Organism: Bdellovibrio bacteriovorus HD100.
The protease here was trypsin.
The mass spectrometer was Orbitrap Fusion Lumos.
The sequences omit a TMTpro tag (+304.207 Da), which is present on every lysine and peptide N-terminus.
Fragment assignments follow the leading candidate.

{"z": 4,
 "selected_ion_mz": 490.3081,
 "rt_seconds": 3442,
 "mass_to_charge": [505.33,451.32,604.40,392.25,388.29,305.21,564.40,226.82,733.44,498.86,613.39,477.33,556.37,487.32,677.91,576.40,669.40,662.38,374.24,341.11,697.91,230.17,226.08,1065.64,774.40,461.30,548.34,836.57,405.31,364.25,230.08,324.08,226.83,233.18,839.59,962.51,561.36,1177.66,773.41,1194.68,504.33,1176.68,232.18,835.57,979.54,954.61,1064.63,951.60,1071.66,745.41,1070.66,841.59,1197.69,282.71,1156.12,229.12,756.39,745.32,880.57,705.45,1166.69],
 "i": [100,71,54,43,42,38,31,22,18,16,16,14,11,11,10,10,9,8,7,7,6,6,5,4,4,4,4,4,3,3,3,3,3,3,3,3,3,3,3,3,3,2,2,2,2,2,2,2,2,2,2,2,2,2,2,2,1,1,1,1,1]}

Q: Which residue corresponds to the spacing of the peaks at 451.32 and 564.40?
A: The observed gap, 113.08, agrees with the residue mass of leucine or isoleucine (L/I), 113.08.

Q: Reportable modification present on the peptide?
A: Nope.

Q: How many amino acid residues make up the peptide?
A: It contains 9 residues.

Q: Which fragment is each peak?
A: 451.32 y1 +K | 564.40 y2 +L | 282.71 y2^2 | 498.86 y3^2 +K | 556.37 y4^2 +D | 613.39 y5^2 +N | 677.91 y6^2 +E | 392.25 b1 +S | 505.33 b2 +L | 604.40 b3 +V | 733.44 b4 +E | 962.51 b6 +ND | 697.91 b7^2 +K | 669.40 y6-NH3^2 | 487.32 b2-H2O | 364.25 a1 | 477.33 a2 | 576.40 a3 | 705.45 a4 | 229.12 VE internal | 230.08 ND internal | 548.34 DK internal | 662.38 NDK internal | 305.21 cleaved tag

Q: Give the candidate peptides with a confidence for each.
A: SLVENDKLK, almost certain

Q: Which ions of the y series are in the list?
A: y1, y2, y3, y4, y5 and y6.